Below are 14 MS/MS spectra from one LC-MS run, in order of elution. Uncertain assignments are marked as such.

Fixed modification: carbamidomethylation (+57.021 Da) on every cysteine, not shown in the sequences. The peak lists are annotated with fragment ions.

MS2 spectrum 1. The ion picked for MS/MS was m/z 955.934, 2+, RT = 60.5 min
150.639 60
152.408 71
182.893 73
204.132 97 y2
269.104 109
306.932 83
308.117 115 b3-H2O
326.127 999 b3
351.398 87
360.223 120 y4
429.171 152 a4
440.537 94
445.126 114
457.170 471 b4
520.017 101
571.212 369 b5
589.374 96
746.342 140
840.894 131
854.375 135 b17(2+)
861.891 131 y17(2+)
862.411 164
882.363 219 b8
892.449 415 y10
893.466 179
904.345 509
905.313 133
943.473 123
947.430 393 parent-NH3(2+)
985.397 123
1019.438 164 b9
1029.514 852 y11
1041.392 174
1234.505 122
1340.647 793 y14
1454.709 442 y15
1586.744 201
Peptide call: GMHMNPVDHPLGGGEGVGK plus a sodium ion in place of a proton (+21.982 Da), site not determined
Posterior probability: 0.40
Lower-ranked matches: anything else (prob. 0.60)
Neutral mass: 1909.853 Da

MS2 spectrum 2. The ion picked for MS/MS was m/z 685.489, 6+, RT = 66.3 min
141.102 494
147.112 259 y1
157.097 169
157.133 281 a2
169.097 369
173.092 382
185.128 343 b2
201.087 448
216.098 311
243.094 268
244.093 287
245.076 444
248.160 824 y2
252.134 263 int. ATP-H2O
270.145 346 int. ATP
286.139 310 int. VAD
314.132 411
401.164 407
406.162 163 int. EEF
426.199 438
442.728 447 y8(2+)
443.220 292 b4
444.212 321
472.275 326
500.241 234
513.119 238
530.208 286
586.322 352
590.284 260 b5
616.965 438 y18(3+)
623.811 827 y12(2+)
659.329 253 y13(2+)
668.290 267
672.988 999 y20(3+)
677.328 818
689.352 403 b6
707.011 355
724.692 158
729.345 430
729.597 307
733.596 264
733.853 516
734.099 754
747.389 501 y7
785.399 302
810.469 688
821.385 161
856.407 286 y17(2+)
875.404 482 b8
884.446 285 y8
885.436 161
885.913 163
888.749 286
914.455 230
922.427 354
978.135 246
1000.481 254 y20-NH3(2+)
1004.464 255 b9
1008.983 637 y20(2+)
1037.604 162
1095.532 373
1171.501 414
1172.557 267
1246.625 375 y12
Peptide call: LAEEFVADEATPATTENEATPAHGEHAAPAGHHGEIAETK selected as M+1
Posterior probability: 0.85
Lower-ranked matches: anything else (prob. 0.15)
Neutral mass: 4106.890 Da (M+1 peak)

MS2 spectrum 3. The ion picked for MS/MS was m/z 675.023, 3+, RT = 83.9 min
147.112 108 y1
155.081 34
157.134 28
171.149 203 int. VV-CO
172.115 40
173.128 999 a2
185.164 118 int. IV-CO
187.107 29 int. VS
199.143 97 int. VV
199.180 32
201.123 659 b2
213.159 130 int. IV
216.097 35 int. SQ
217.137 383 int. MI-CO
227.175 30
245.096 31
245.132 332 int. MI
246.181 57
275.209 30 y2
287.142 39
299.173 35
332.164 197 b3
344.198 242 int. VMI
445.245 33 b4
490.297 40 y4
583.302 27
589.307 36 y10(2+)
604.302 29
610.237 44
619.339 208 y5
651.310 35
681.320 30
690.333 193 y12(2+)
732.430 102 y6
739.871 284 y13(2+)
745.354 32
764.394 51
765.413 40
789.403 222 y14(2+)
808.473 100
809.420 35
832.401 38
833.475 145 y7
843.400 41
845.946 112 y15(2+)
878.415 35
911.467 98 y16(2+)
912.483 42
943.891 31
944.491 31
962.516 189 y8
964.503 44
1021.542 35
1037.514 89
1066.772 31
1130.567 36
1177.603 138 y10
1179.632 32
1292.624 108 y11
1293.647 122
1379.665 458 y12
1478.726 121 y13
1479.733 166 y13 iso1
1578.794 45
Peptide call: TVMIVVSDSQETIENTKK selected as M+1
Posterior probability: 0.99
Neutral mass: 2022.047 Da (M+1 peak)

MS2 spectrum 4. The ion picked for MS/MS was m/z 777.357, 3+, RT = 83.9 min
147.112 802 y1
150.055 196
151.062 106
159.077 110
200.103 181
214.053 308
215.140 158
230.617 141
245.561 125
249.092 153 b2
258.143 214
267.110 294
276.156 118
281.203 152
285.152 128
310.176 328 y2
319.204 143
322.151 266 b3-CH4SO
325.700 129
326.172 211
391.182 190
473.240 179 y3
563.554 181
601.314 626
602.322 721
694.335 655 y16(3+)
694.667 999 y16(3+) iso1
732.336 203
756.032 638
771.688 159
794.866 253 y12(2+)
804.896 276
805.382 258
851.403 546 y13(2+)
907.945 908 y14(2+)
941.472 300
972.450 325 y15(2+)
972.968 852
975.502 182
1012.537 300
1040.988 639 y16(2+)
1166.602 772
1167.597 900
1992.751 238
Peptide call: TM(+15.99)HEIITEVERNEEEYYK selected as M+1
Posterior probability: 0.90
Neutral mass: 2329.049 Da (M+1 peak)

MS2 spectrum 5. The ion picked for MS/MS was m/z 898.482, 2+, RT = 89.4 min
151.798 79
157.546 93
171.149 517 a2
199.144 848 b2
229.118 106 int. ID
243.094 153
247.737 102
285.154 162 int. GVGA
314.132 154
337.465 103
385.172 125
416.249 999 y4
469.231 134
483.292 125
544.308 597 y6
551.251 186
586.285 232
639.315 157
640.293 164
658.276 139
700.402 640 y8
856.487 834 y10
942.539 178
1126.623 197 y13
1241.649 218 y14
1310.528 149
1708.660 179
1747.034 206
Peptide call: VVIDQN(+0.98)GNVGVGVGAPTAK
Posterior probability: 0.90
Neutral mass: 1794.949 Da

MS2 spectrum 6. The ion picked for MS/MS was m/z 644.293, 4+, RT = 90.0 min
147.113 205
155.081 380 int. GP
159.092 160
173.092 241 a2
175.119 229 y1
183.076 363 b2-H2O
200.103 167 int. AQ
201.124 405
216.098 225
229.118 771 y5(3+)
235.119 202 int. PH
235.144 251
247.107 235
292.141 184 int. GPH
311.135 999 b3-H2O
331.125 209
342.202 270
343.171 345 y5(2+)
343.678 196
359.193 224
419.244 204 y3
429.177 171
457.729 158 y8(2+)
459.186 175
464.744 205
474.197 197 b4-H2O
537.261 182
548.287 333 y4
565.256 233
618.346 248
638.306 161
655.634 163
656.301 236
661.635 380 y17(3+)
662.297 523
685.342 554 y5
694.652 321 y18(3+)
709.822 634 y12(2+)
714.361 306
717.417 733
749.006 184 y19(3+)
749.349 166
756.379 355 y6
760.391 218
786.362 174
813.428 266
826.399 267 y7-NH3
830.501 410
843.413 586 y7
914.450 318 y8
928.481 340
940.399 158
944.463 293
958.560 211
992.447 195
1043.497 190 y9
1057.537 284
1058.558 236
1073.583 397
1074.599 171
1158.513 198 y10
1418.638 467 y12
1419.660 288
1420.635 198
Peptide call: EAQYVCGPHLPYDEASAHEMIR selected as M+1
Posterior probability: 0.99
Neutral mass: 2573.143 Da (M+1 peak)

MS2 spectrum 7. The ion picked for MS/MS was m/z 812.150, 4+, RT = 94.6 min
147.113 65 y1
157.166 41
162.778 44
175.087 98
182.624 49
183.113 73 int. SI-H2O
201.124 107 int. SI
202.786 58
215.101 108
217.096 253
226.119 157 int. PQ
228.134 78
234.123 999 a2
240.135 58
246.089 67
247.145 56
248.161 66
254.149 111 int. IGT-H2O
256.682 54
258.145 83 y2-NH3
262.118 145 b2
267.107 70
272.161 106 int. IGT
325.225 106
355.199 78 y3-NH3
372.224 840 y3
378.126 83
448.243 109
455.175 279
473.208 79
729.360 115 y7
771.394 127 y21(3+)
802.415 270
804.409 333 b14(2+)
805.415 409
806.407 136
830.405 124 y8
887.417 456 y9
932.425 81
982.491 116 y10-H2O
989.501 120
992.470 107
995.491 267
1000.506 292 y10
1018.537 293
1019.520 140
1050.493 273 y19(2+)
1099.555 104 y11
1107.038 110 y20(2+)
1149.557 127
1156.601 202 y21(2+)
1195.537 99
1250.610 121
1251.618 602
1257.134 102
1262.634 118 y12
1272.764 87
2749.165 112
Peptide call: NFDDIQSIVIHTSHHTHYVIGTGANDPQK selected as M+1
Posterior probability: 0.85
Lower-ranked matches: anything else (prob. 0.15)
Neutral mass: 3244.571 Da (M+1 peak)

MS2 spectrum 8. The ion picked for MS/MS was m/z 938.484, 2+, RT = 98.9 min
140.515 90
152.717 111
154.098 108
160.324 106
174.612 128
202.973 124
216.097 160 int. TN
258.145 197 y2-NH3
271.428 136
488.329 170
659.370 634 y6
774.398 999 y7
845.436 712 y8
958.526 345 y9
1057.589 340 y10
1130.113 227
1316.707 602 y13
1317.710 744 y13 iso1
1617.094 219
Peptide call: STNTGVSTAVLAN(+0.98)GDVLQK
Posterior probability: 0.90
Neutral mass: 1874.953 Da

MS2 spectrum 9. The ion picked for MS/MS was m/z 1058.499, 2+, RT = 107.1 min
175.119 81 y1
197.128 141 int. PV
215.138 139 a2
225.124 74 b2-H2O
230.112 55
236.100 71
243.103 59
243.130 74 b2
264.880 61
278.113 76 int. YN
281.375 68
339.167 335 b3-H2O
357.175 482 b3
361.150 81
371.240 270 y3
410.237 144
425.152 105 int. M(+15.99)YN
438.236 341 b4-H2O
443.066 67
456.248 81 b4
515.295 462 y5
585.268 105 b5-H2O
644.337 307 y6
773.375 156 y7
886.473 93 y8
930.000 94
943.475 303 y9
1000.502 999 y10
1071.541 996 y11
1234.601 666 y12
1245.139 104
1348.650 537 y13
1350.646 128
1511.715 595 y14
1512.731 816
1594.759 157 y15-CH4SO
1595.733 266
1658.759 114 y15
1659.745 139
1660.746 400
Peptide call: ELNVM(+15.99)YNYAGGIEEGSPVR selected as M+2
Posterior probability: 0.99
Neutral mass: 2114.983 Da (M+2 peak)

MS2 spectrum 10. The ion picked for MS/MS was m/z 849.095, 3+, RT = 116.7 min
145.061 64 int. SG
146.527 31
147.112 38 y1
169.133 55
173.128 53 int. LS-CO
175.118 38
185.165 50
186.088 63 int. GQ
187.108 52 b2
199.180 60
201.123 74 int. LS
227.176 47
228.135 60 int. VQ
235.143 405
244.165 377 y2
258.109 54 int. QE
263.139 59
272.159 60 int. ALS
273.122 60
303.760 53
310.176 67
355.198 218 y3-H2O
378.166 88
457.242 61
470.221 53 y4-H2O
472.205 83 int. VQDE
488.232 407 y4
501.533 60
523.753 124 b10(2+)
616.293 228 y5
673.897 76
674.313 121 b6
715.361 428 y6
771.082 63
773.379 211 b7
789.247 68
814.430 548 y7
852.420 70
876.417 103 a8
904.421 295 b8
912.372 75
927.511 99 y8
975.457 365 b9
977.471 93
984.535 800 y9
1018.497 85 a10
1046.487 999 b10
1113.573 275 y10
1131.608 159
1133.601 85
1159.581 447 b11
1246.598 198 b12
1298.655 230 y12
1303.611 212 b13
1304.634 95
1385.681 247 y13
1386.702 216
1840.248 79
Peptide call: SVSRDEVMAALSGQEGIVVQDEPK selected as M+1
Posterior probability: 0.99
Neutral mass: 2544.263 Da (M+1 peak)

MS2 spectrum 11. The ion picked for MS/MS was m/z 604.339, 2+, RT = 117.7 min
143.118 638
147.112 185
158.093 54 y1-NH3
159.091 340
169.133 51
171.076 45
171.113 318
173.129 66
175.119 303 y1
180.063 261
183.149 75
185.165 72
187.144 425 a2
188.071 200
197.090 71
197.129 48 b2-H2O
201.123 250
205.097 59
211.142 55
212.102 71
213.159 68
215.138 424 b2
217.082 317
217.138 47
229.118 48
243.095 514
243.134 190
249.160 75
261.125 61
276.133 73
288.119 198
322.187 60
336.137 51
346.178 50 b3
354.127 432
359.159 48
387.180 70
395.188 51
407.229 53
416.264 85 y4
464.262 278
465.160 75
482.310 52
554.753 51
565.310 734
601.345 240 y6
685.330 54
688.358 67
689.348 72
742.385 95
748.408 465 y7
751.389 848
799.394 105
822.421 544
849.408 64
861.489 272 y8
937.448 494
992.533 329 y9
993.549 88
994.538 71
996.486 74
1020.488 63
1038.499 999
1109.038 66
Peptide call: TLMIFGQGALR selected as M+1
Posterior probability: 0.99
Neutral mass: 1206.663 Da (M+1 peak)

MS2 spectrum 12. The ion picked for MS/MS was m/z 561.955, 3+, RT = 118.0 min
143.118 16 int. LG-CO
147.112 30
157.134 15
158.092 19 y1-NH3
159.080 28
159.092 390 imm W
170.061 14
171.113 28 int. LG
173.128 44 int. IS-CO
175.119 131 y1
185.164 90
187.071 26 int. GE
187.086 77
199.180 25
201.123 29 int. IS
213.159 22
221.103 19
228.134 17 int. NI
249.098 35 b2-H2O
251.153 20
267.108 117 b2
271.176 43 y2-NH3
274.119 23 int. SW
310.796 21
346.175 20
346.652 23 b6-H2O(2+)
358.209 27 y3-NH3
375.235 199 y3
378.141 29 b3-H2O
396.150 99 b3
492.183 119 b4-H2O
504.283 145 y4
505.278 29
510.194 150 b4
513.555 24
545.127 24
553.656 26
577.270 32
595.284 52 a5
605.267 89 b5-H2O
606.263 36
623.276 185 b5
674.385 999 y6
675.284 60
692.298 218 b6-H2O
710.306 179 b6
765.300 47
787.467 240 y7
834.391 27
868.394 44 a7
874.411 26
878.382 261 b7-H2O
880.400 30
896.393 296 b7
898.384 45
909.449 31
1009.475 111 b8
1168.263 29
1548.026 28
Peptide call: EHENISWILGESLR selected as M+1
Posterior probability: 0.99
Neutral mass: 1682.843 Da (M+1 peak)

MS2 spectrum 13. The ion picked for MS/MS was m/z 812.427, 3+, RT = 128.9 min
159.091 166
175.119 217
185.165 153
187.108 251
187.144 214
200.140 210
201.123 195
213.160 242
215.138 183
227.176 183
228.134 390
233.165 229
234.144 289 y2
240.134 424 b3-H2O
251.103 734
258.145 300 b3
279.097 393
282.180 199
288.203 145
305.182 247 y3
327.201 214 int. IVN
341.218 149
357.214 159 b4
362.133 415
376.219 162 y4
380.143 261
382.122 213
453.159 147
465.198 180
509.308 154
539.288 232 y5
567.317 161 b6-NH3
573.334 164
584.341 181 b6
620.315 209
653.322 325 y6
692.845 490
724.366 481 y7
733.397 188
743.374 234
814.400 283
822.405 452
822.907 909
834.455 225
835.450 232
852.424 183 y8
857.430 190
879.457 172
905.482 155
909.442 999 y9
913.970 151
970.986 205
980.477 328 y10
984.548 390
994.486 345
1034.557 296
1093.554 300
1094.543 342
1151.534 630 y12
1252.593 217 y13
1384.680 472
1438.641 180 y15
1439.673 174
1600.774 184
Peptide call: GSIVNIVSIIGETGNAGQANYAASK selected as M+1
Posterior probability: 0.99
Neutral mass: 2434.259 Da (M+1 peak)

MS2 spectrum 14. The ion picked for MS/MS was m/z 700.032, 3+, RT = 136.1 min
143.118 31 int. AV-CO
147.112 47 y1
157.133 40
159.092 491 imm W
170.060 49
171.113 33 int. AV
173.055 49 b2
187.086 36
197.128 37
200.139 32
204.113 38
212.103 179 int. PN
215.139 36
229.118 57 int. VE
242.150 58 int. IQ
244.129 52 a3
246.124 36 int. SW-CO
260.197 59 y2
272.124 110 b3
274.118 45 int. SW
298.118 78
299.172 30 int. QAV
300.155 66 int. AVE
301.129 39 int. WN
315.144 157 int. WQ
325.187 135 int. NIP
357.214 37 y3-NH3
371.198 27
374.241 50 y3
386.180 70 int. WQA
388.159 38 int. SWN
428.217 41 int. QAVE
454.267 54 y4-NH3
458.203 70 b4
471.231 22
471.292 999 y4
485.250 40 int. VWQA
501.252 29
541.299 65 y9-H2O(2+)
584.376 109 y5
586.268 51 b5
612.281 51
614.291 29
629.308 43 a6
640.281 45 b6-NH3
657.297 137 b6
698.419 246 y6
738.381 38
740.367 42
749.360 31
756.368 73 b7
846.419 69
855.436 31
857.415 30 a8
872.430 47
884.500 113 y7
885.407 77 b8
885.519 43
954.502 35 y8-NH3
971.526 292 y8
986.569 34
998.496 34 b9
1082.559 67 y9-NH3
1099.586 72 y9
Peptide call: DGVWQAVEIQSWNIPNIK selected as M+1
Posterior probability: 0.99
Neutral mass: 2097.074 Da (M+1 peak)

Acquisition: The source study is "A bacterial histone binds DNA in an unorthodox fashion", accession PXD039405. The study tests whether the histone-fold protein Bd0055 is an abundant chromatin component in the predatory bacterium Bdellovibrio bacteriovorus. Label-free proteomics was done on whole cell extracts of attack-phase cells and on sucrose-gradient fractions (soluble top fraction versus nucleoid fraction) to measure protein abundance and nucleoid enrichment. This deposit holds whole cell extract runs and top-fraction runs, each in duplicate. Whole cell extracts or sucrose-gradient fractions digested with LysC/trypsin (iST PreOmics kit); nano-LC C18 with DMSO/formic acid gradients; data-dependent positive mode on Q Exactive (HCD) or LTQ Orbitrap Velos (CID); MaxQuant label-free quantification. Sample conditions: organism: Bdellovibrio bacteriovorus; material: cells; extract: whole cell extract; method: Q Exactive, HCD, 120 min gradient. Proteins were subjected to digestion with trypsin. Peptide fragmentation: HCD.